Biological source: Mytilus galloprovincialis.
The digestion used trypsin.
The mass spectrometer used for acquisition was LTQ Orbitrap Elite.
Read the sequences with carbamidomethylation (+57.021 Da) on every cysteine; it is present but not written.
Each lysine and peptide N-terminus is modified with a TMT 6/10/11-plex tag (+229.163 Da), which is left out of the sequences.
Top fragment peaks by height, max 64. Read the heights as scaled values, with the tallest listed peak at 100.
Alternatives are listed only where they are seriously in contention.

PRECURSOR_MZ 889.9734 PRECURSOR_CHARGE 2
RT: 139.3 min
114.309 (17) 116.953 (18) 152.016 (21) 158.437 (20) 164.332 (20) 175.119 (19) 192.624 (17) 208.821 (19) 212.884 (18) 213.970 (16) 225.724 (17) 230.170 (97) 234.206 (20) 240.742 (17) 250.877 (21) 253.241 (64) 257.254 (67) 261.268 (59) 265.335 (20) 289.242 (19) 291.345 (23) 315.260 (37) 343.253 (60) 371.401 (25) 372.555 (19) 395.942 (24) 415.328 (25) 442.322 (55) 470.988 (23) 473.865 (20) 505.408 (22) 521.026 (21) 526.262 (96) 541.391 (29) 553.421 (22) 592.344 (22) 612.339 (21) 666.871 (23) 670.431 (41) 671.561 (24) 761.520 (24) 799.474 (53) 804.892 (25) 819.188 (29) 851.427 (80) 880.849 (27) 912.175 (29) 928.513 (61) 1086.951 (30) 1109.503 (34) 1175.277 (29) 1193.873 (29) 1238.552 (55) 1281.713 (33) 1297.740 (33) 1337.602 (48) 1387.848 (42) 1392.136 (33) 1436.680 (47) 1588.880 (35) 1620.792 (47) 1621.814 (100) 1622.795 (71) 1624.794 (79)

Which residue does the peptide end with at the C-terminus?
Arginine, written R.

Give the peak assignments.
175.119 y1; 526.262 y4; 851.427 y7; 1109.503 y9; 1238.552 y10; 1337.602 y11; 1436.680 y12; 343.253 b1; 442.322 b2; 541.391 b3; 670.431 b4; 799.474 b5; 928.513 b6; 315.260 a1; 230.170 intact tag

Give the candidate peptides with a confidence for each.
LVVEEEPLDYTSR - 99%

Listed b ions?
b1, b2, b3, b4, b5 and b6.

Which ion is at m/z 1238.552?
The ion at m/z 1238.552 is y10, corresponding to the last 10 residues (EEEPLDYTSR), charge 1+.

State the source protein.
EF-hand domain-containing protein (MGAL_10B044847, A0A8B6BEK1), residues 612 to 624.

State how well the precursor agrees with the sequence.
Calculation gives m/z 889.9723, hence an error of +1.2 ppm.